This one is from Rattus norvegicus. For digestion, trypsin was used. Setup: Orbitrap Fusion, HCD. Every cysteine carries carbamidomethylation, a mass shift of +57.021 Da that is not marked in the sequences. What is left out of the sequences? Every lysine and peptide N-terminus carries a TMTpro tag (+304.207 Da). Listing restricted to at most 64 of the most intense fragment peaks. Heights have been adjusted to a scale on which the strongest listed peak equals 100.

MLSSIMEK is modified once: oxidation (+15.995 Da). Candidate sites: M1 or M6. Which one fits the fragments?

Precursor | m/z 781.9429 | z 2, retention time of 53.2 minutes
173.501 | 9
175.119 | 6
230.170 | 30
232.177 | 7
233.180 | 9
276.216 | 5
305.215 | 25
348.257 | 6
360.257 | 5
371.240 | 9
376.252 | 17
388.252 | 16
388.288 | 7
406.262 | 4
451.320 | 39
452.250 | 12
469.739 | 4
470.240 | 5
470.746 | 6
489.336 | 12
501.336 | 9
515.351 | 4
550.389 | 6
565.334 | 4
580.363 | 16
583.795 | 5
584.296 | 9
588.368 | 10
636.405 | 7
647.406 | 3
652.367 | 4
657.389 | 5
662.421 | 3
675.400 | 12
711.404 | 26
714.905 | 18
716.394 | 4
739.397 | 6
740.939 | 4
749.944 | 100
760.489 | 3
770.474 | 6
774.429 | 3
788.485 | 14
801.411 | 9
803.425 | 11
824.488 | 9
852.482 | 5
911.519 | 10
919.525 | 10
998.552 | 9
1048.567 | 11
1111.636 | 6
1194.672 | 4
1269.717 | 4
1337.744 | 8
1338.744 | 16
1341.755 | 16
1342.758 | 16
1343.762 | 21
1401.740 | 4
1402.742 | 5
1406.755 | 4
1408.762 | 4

Checked against b1 at 452.250, y3 at 711.404 and y5 at 911.519: M1 fits, no fit for M6. It is on M1, making the peptide M[+15.9949]LSSIMEK.

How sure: firm
What each peak is:
451.32: y1
580.36: y2
711.40: y3
824.49: y4
911.52: y5
998.55: y6
1111.64: y7
452.25: b1
565.33: b2
652.37: b3
739.40: b4
852.48: b5
501.34: b2-CH4SO
588.37: b3-CH4SO
675.40: b4-CH4SO
788.49: b5-CH4SO
919.53: b6-CH4SO
1048.57: b7-CH4SO
749.94: prec-CH4SO 2+
305.22: tag ion